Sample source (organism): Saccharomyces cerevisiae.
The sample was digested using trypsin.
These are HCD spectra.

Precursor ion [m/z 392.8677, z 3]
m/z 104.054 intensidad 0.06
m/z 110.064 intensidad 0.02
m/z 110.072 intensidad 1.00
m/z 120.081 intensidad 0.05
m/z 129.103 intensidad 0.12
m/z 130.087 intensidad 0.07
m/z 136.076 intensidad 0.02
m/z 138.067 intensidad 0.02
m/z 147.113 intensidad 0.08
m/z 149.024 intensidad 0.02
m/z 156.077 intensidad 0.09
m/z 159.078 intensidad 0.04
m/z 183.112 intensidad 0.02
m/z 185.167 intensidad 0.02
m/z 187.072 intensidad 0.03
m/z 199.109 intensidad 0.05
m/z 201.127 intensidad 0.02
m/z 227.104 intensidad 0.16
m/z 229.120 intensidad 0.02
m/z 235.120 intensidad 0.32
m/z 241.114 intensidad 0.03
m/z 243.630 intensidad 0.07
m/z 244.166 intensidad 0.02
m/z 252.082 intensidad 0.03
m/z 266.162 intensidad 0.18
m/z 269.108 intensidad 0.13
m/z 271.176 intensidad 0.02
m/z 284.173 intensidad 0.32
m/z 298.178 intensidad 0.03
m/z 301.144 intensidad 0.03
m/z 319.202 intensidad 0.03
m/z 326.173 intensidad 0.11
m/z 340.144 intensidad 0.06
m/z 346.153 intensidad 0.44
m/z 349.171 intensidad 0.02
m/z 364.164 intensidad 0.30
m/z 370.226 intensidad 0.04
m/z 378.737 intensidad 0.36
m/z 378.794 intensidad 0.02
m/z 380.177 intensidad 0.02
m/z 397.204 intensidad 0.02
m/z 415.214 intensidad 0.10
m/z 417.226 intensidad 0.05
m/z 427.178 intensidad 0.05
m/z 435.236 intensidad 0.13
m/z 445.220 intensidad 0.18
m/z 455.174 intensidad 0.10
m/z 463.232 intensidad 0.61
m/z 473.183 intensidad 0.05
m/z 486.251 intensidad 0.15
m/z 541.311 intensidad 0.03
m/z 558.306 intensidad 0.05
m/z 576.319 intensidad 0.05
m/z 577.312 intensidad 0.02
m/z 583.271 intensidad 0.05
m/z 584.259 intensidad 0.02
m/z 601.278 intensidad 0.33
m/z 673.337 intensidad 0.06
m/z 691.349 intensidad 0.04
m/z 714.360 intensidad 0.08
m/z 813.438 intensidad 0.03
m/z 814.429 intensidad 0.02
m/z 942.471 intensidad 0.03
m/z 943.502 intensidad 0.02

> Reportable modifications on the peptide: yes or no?
No, none to report.

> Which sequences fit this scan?
HPEVLDAMHK
Conf.: very strong, 99%

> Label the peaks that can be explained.
  104.054 M immonium
  110.072 H immonium
  129.103 y_1-H2O
  130.087 y_1-NH3
  147.113 y_1
  159.078 int(DA-CO)
  187.072 int(DA)
  199.109 int(PE-CO)
  227.104 int(PE)
  229.120 int(EV)
  235.120 b_2
  241.114 int(MH-CO)
  243.630 y_4(2+)
  266.162 y_2-H2O
  269.108 int(MH)
  284.173 y_2
  301.144 y_5(2+)
  326.173 int(PEV)
  340.144 int(AMH)
  346.153 b_3-H2O
  349.171 y_6-NH3(2+)
  364.164 b_3
  397.204 y_3-H2O
  415.214 y_3
  435.236 a_4
  445.220 b_4-H2O
  455.174 int(DAMH)
  463.232 b_4
  486.251 y_4
  558.306 b_5-H2O
  576.319 b_5
  583.271 y_5-H2O
  584.259 y_5-NH3
  601.278 y_5
  673.337 b_6-H2O
  691.349 b_6
  714.360 y_6
  813.438 y_7
  942.471 y_8

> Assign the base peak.
The annotation at m/z 110.072 is H immonium, which stands for the immonium ion of histidine.

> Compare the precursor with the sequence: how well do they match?
theoretical_mz=392.8659; error=+4.7 ppm.

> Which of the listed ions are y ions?
y1, y2, y3, y4, y5, y6, y7 and y8.

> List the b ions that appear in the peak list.
b2, b3, b4, b5 and b6.